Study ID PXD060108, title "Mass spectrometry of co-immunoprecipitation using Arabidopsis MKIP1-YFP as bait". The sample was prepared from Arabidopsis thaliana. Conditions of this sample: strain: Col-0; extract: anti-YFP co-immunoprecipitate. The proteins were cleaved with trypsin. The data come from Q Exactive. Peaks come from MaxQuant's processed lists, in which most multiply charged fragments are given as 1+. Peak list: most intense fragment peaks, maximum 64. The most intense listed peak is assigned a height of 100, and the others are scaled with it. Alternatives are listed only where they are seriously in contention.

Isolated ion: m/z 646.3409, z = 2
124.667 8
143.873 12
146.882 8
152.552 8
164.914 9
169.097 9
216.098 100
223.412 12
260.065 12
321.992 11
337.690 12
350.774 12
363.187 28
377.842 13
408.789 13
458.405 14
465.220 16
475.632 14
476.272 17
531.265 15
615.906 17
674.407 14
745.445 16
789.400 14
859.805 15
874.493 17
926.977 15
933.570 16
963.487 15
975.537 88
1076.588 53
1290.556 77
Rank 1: TNTTEAVVISEK
Posterior probability: 99%
PTMs: none
Neutral mass: 1290.667 Da
Stretches of unproven order: T1-N2, S10-K12
Assignments:
m/z 363.187: y3 +SEK
m/z 476.272: y4 +I
m/z 674.407: y6 +VV
m/z 745.445: y7 +A
m/z 874.493: y8 +E
m/z 975.537: y9 +T
m/z 1076.588: y10 +T
m/z 216.098: b2 +TN